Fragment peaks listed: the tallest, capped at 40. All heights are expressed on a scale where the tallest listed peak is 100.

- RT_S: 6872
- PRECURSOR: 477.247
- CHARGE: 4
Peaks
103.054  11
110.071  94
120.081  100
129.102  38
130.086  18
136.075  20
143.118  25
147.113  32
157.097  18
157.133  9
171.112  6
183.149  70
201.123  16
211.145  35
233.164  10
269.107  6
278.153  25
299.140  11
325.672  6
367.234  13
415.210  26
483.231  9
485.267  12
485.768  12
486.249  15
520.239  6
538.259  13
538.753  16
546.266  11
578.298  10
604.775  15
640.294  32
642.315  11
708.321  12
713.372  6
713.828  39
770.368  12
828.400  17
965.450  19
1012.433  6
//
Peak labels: 120.081 -> imm. F | 110.071 -> imm. H | 183.149 -> int(IP-CO) | 713.828 -> y12^2 | 129.102 -> a2 | 211.145 -> int(IP) | 147.113 -> y1 | 640.294 -> y11^2 | 415.210 -> y3 | 143.118 -> int(GI-CO) | 278.153 -> y2 | 965.450 -> y8 | 157.097 -> b2 | 130.086 -> y1-NH3 | 828.400 -> y7 | 538.753 -> y9-NH3^2 | 486.249 -> y4 | 604.775 -> y10^2 | 367.234 -> b4 | 538.259 -> y9-H2O^2 | 770.368 -> y13^2 | 546.266 -> y14^3 | 483.231 -> y8^2 | 171.112 -> int(GI) | 713.372 -> y6 | 269.107 -> int(HM)
Match: VGIPLFADQHDNIAHMK
Conf.: 0.99
PTMs: none
Chemical formula: C85H132N24O24S
Intensity explained: 83%
Backbone bonds with an ion: 13 of 16

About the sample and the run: Species: Homo sapiens. Method used for fragmentation: HCD.